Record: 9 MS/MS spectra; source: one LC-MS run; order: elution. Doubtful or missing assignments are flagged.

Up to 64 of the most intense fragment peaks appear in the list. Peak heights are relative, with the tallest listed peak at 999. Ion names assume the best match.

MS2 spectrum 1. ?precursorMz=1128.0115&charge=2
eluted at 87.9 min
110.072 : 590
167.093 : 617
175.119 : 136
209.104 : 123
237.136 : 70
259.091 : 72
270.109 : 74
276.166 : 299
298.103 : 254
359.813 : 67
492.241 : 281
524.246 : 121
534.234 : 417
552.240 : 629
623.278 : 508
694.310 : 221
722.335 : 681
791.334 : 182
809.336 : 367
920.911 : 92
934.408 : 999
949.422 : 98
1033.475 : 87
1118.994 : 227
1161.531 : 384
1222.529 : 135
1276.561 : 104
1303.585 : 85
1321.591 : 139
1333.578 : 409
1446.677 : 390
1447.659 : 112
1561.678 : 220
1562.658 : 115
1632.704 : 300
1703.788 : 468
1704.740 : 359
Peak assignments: imm. H 110.072 | y1 175.119 | b2 259.091 | y2 276.166 | y4 492.241 | a4 524.246 | b4-H2O 534.234 | b4 552.240 | b5 623.278 | b6 694.310 | y6 722.335 | b7-H2O 791.334 | b7 809.336 | y8 934.408 | y17(2+) 949.422 | y9 1033.475 | prec-H2O(2+) 1118.994 | y10 1161.531 | b11 1222.529 | y11 1276.561 | b12-H2O 1303.585 | b12 1321.591 | y12 1333.578 | y13 1446.677 | y14 1561.678 | y15 1632.704 | y16 1703.788
ID: EEVH[Carbamidomethyl]AADLGDQVPDTESETR, doubtful; alternatively EE[Carbamidomethyl]VHAADLGDQVPDTESETR, doubtful; alternatively [Carbamidomethyl]-EEVHAADLGDQVPDTESETR, doubtful; alternatively E[Carbamidomethyl]EVHAADLGDQVPDTESETR, doubtful
These differ only in where the modification sits.
Neutral mass: 2254.008 Da

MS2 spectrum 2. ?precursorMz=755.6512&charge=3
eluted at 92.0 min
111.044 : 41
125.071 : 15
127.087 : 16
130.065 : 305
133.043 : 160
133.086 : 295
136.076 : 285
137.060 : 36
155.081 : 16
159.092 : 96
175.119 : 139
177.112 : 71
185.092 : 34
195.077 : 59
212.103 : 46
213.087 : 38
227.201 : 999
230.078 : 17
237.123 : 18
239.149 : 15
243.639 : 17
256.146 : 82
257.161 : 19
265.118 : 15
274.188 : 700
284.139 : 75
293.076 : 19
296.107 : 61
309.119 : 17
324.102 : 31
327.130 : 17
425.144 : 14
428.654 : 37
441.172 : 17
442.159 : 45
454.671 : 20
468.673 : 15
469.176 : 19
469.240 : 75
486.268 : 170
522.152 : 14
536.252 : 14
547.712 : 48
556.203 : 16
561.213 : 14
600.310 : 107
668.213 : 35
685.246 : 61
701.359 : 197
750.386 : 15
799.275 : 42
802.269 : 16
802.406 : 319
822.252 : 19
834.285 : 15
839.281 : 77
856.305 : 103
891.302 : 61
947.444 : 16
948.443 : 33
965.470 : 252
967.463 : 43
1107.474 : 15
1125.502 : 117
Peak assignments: int(GP-CO) 127.087 | imm. C(cam) 133.043 | imm. Y 136.076 | int(GP) 155.081 | imm. W 159.092 | y1 175.119 | int(PD-CO) 185.092 | b2-NH3 195.077 | b2 212.103 | int(PD) 213.087 | int(DN) 230.078 | int(YT-CO) 237.123 | y4(2+) 243.639 | int(PW-CO) 256.146 | y2-NH3 257.161 | int(YT) 265.118 | y2 274.188 | int(PW) 284.139 | int(C[Carbamidomethyl]Y-CO) 296.107 | b3-H2O 309.119 | int(C[Carbamidomethyl]Y) 324.102 | b3 327.130 | b4 441.172 | int(PDND) 442.159 | y4-NH3 469.240 | y4 486.268 | b5 556.203 | y5 600.310 | b6-NH3 668.213 | b6 685.246 | y6 701.359 | y7 802.406 | b8-NH3 839.281 | b8 856.305 | y8-NH3 948.443 | y8 965.470 | y9 1125.502
ID: NPDNDENGPWC[Carbamidomethyl]YTTNPDVR via the M+1 peak, confident
Modified residues: carbamidomethylation on C11 | Chemical formula: C94H134N28O36S | Theoretical neutral mass: 2262.9236 Da | Bonds covered: 14 of 18 | Neutral mass: 2263.932 Da (M+1 peak)

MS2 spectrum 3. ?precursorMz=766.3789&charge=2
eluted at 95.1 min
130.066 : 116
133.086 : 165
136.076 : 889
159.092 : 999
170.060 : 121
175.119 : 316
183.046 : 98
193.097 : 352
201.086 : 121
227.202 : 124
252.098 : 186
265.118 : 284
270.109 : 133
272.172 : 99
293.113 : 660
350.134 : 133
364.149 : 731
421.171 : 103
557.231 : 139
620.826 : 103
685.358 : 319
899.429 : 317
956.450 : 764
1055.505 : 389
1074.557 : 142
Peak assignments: imm. Y 136.076 | y1 175.119 | int(EA) 201.086 | a2 265.118 | b2 293.113 | b3 364.149 | y7 899.429 | y8 956.450
ID: YEALVGSH[Carbamidomethyl]ESNIR, tentative; alternatively YEALVGSHE[Carbamidomethyl]SNIR, doubtful
These differ only in where the modification sits.
Neutral mass: 1530.743 Da

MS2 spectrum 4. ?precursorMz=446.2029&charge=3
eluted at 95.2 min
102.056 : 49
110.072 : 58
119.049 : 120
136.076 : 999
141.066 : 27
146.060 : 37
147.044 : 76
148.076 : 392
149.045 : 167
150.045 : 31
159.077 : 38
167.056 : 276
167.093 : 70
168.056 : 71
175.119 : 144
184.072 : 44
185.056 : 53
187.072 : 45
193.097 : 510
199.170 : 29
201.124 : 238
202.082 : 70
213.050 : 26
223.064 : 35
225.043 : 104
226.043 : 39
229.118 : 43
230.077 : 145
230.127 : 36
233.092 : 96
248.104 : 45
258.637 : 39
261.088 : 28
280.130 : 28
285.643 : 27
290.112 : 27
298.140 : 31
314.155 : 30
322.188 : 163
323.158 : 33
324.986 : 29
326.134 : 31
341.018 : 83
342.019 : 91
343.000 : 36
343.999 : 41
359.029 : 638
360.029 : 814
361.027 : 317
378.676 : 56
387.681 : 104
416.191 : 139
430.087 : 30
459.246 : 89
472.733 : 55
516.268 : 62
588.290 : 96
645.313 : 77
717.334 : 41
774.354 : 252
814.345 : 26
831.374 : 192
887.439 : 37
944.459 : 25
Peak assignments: imm. E 102.056 | imm. H 110.072 | imm. Y 136.076 | y1 175.119 | y3(2+) 258.637 | b2-NH3 261.088 | y4-H2O(2+) 314.155 | y2 322.188 | y4(2+) 323.158 | y5-H2O(2+) 378.676 | y5(2+) 387.681 | y6(2+) 416.191 | y7(2+) 472.733 | y3 516.268 | y4 645.313 | y5 774.354 | y6-NH3 814.345 | y6 831.374 | y7 944.459
ID: YNDLGEEH[Carbamidomethyl]FR, tentative; alternatively YNDLGEE[Carbamidomethyl]HFR, doubtful
These differ only in where the modification sits.
Neutral mass: 1335.587 Da

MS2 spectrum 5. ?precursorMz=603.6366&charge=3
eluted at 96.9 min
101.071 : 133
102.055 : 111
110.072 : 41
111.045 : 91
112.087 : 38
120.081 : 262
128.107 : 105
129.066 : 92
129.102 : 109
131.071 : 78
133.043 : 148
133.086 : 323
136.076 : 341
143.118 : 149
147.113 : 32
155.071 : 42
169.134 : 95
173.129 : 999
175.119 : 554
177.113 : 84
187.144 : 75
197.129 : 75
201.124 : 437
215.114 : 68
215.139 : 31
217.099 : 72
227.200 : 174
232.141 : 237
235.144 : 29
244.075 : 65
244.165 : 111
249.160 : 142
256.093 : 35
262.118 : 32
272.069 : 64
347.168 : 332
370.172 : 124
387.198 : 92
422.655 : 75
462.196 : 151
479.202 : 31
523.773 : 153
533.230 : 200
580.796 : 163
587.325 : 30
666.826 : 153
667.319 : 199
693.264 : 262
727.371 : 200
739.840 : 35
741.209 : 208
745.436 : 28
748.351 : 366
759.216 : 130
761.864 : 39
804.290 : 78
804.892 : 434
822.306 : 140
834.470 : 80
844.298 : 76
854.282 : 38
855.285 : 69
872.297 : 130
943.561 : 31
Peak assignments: imm. R-NH3 112.087 | imm. Y 136.076 | int(VP-CO) 169.134 | a2 173.129 | y1 175.119 | int(VP) 197.129 | b2 201.124 | y3-NH3 370.172 | y3 387.198 | y9(2+) 523.773 | y10(2+) 580.796 | y7 727.371 | y13-NH3(2+) 739.840 | y13(2+) 748.351 | y14(2+) 804.892
ID: TVIYGN[Deamidated]NYRPSGVPDR, fairly confident; alternatively TVIYGNN[Deamidated]YRPSGVPDR, doubtful
These differ only in where the modification sits.
Modified residues: deamidation on N6 | Chemical formula: C79H121N23O26 | Theoretical neutral mass: 1807.8853 Da | Bonds covered: 7 of 15 | Neutral mass: 1807.888 Da

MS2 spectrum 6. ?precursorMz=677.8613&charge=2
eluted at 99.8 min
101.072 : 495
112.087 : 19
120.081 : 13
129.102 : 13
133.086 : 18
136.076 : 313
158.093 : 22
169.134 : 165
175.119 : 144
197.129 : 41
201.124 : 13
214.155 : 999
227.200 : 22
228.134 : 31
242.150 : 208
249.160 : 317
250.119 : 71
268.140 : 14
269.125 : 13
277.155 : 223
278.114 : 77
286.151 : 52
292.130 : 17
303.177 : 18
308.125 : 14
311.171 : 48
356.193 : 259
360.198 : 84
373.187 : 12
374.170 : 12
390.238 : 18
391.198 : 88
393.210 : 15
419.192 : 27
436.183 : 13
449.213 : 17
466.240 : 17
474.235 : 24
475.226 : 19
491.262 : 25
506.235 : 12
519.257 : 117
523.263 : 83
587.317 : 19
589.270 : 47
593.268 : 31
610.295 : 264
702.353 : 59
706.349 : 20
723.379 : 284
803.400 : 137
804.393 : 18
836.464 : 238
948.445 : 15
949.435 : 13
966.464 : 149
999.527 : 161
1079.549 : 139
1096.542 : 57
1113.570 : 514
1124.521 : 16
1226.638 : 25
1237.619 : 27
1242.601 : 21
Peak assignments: a1 101.072 | imm. R-NH3 112.087 | imm. Y 136.076 | y1-NH3 158.093 | y1 175.119 | int(IS) 201.124 | a2 214.155 | int(IN) 228.134 | b2 242.150 | int(YL-CO) 249.160 | int(NY-CO) 250.119 | int(YL) 277.155 | int(NY) 278.114 | y2-NH3 286.151 | int(YQ) 292.130 | y2 303.177 | int(SGY) 308.125 | b3 356.193 | int(YLI) 390.238 | int(INY) 391.198 | int(SGYQ) 436.183 | y3-NH3 449.213 | y3 466.240 | y8-H2O(2+) 491.262 | y4-NH3 506.235 | b4 519.257 | y4 523.263 | y5-NH3 593.268 | y5 610.295 | y6-NH3 706.349 | y6 723.379 | y7 836.464 | y8 999.527 | y9-NH3 1096.542 | y9 1113.570
ID: [Carbamidomethyl]-AINYLISGYQR, leaning
Neutral mass: 1353.708 Da

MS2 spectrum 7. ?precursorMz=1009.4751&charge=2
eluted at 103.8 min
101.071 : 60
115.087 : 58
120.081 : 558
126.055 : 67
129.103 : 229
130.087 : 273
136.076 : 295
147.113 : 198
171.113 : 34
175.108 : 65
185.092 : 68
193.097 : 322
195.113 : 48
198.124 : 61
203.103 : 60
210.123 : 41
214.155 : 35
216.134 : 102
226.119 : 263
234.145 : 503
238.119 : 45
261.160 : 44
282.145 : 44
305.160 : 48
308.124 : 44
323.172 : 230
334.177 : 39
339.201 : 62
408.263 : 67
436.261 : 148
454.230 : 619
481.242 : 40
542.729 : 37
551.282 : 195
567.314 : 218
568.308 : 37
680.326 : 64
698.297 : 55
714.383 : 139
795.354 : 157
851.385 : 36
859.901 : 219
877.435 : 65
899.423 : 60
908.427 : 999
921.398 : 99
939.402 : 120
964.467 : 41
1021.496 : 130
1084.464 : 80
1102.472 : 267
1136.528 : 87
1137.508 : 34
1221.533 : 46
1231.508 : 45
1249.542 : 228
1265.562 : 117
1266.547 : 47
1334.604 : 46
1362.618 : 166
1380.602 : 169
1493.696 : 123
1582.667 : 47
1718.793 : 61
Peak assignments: no assignments
ID: not identified
Neutral mass: 2016.936 Da

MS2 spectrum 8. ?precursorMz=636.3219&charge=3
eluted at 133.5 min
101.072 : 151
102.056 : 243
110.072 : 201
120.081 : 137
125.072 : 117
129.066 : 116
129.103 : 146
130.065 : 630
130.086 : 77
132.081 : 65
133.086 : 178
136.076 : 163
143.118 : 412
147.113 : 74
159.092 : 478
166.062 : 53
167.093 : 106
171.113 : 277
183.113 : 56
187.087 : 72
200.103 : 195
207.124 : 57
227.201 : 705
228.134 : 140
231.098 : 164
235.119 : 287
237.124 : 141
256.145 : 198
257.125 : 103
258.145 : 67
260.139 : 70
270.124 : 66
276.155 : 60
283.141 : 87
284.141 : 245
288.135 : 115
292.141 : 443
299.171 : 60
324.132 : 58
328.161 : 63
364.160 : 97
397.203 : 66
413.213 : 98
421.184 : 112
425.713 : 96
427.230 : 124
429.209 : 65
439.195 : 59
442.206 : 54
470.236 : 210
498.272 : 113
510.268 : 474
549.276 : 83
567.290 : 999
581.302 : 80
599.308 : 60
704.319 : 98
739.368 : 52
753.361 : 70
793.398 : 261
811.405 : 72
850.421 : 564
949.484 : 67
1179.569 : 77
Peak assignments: imm. Q 101.072 | imm. E 102.056 | imm. H 110.072 | int(GA) 129.066 | y1-H2O 129.103 | y2-NH3(2+) 130.065 | y1-NH3 130.086 | a2 143.118 | y1 147.113 | imm. W 159.092 | b2 171.113 | int(AQ) 200.103 | int(TE) 231.098 | int(PW-CO) 256.145 | int(GAQ) 257.125 | y2-H2O 258.145 | int(TW-CO) 260.139 | int(TW-H2O) 270.124 | y2 276.155 | int(PW) 284.141 | int(TW) 288.135 | int(PH[Carbamidomethyl]) 292.141 | int(H[Carbamidomethyl]E) 324.132 | int(GAQA) 328.161 | int(PH[Carbamidomethyl]E) 421.184 | y6(2+) 425.713 | y3 470.236 | y4-H2O 549.276 | y4 567.290 | int(PWPH[Carbamidomethyl]E) 704.319 | y5 753.361 | b8-H2O 811.405 | y6 850.421 | y7 949.484 | y9 1179.569
ID: LGAQATWTEVPWPH[Carbamidomethyl]EK, tentative; alternatively [Carbamidomethyl]-LGAQATWTEVPWPHEK, tentative
These differ only in where the modification sits.
Neutral mass: 1905.944 Da

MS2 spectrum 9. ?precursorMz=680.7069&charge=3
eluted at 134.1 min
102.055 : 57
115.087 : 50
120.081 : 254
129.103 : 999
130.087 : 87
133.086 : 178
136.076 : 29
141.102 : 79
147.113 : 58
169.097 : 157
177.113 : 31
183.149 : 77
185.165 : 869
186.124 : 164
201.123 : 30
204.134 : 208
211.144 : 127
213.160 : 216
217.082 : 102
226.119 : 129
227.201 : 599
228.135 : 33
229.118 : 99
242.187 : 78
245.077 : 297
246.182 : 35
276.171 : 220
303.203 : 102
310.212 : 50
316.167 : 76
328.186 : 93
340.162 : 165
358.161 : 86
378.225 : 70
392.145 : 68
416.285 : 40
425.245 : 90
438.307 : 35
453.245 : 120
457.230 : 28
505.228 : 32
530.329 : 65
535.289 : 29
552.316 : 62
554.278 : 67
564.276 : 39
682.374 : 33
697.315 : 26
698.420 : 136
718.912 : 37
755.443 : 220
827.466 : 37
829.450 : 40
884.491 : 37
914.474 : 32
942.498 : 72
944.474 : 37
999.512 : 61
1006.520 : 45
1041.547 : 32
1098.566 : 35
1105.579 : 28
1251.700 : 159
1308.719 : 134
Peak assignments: no assignments
ID: no reliable match
Neutral mass: 2039.099 Da

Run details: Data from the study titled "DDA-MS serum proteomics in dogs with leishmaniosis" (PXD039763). The sample analysed here came from Canis lupus familiaris. Serum from healthy and Leishmania-infected dogs was pooled and processed by enrichment and fractionation to build a DDA spectral library for later SWATH-MS. Enzymatic digestion was performed using trypsin. The instrument was Q Exactive.